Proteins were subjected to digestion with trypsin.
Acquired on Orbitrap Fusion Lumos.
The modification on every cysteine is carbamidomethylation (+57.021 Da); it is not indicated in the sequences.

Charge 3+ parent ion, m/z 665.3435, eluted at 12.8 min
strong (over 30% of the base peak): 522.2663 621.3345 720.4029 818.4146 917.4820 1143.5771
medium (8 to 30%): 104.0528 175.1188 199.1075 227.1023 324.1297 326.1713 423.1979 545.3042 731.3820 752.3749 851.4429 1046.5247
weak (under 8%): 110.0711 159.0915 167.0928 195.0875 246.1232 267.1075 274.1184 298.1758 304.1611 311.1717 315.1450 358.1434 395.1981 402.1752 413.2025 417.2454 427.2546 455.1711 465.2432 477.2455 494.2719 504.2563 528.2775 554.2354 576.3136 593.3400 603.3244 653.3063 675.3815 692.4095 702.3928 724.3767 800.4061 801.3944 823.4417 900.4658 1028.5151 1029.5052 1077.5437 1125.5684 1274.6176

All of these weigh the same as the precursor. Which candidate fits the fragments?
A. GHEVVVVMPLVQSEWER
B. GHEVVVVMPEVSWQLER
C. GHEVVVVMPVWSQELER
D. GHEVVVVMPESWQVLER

GHEVVVVMPEVSWQLER, option B. The matched b and y ions number 14 for A, 20 for B, 15 for C and 17 for D.

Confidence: 0.99
Matched peaks: y1 175.1188; y2 304.1611; y3 417.2454; y4 545.3042; y5 731.3820; y6 818.4146; y7 917.4820; y8 1046.5247; y9 1143.5771; y10 1274.6176; y15^2 900.4658; b2 195.0875; b3 324.1297; b4 423.1979; b5 522.2663; b6 621.3345; b6^2 311.1717; b7 720.4029; b8 851.4429; b10 1077.5437; y4-NH3 528.2775; y6-H2O 800.4061; y6-NH3 801.3944; y8-H2O 1028.5151; y8-NH3 1029.5052; y9-H2O 1125.5684; b5-H2O 504.2563; b6-H2O 603.3244; b7-H2O 702.3928; a2 167.0928; a5 494.2719; a6 593.3400; a7 692.4095; internal PE-CO 199.1075; internal PE 227.1023; internal SW-CO 246.1232; internal HE 267.1075; internal SW 274.1184; internal WQ 315.1450; internal PEV 326.1713; internal MPE 358.1434; internal SWQ 402.1752; internal PEVS 413.2025; internal EVVV 427.2546; internal HEVV 465.2432; imm M 104.0528; imm H 110.0711; imm W 159.0915